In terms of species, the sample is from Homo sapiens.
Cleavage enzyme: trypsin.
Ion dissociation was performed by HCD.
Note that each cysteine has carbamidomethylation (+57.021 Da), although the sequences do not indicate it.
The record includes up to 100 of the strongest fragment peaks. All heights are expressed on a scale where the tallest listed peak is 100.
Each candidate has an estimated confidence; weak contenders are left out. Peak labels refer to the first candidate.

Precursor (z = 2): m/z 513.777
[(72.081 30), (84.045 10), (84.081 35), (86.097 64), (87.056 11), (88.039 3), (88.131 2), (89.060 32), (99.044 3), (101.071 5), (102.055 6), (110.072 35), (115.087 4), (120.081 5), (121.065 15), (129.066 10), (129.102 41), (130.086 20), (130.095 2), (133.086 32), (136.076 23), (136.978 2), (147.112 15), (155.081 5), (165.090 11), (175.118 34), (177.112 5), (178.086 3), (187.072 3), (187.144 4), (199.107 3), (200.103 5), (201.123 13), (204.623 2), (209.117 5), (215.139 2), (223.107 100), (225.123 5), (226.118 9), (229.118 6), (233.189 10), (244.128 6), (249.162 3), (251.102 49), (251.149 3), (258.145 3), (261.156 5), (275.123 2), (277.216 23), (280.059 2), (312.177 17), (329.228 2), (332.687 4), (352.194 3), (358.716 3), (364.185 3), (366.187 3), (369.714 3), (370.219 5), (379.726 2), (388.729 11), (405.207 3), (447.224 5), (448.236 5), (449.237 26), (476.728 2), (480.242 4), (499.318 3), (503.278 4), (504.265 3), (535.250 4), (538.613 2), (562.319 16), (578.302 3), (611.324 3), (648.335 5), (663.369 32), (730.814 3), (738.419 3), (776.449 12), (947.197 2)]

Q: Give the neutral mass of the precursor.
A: 1025.539 Da = 2 × (m/z − 1.00728).

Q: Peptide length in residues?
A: 8 residues in total.

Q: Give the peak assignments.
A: y(1) +R 175.118; y(2) +H 312.177; y(3) +H 449.237; y(4) +I 562.319; y(5) +T 663.369; y(6) +L 776.449; y(6)^2 388.729; b(2) +SY 251.102; b(3) +L 364.185; y(6)-H2O^2 379.726; b(4)-H2O 447.224; a(2) 223.107; LT-CO internal 187.144; LT internal 215.139; IH internal 251.149; HH internal 275.123; immonium L/I 86.097; immonium H 110.072; immonium Y 136.076

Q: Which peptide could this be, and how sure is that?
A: SYLTIHHR
Estimated confidence: 99%